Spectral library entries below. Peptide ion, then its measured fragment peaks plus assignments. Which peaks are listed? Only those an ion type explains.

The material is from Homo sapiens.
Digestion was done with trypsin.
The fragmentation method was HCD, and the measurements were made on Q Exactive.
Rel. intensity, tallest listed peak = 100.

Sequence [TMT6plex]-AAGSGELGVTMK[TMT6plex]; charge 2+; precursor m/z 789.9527
230.171 100 intact tag
273.213 16 a1
301.209 23 b1
344.253 2 a2
372.244 14 b2
376.278 33 y1
429.269 7 b3
488.305 3 a4
507.319 10 y2
516.305 8 b4
573.320 3 b5
608.366 17 y3
674.367 3 a6
702.364 25 b6
707.435 3 y4
764.461 17 y5
780.940 7 p-18^2
815.450 12 b7
872.470 16 b8
877.542 7 y6
943.543 3 a9
971.543 12 b9
1063.596 3 y8
1072.588 5 b10
Reliability: confident

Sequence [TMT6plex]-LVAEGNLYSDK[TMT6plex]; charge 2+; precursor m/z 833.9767
136.076 3 imm. Y
230.171 100 intact tag
315.260 21 a1
343.255 40 b1
376.276 53 y1
442.323 26 b2
491.305 8 y2
513.361 14 b3
578.335 13 y3
614.409 3 a4
642.403 15 b4
699.427 4 b5
741.399 13 y4
785.473 4 a6
813.469 16 b6
824.969 4 p-18^2
825.467 5 p-17^2
854.484 5 y5
898.557 3 a7
926.554 9 b7
968.530 2 y6
1025.548 12 y7
1089.621 5 b8
1154.594 6 y8
1225.628 12 y9
1291.672 9 b10
1324.701 9 y10
Reliability: confident

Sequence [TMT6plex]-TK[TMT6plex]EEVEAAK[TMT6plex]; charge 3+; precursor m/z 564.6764
376.276 80 y1
409.261 20 b3^2
447.309 39 y2
473.784 100 b4^2
518.343 40 y3
559.001 13 p-17^3
587.833 55 b6^2
623.353 16 b7^2
647.381 45 y4
658.868 15 b8^2
746.456 20 y5
Reliability: confident

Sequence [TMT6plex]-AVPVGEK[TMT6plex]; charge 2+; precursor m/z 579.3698
230.171 100 intact tag
273.213 12 a1
301.209 32 b1
372.282 11 a2
376.276 26 y1
400.276 19 b2
505.323 4 y2
562.340 10 y3
661.411 4 y4
758.462 25 y5
857.537 3 y6
Reliability: confident

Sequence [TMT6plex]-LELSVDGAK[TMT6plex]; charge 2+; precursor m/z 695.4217
230.171 100 intact tag
315.260 18 a1
343.255 24 b1
376.276 32 y1
444.304 6 a2
447.316 5 y2
472.298 30 b2
504.335 39 y3
585.384 14 b3
619.370 19 y4
654.404 4 b4-18
672.417 15 b4
718.432 6 y5
771.481 4 b5
805.462 13 y6
886.510 21 b6
918.552 9 y7
943.532 5 b7
1014.569 5 b8
1047.598 7 y8
Reliability: confident

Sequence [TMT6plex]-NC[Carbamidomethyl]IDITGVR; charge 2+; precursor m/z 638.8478
112.087 7 imm. R-17
133.043 18 imm. C(cam)
158.093 15 y1-17
175.119 43 y1
230.171 100 intact tag
314.183 7 y3-17
331.212 7 y3
344.213 12 b1
504.244 14 b2
545.342 49 y5
617.330 11 b3
630.340 9 p-17^2
660.370 10 y6
732.354 64 b4
845.442 10 b5
933.479 9 y8
946.483 6 b6
1003.507 14 b7
1102.555 8 b8
Reliability: confident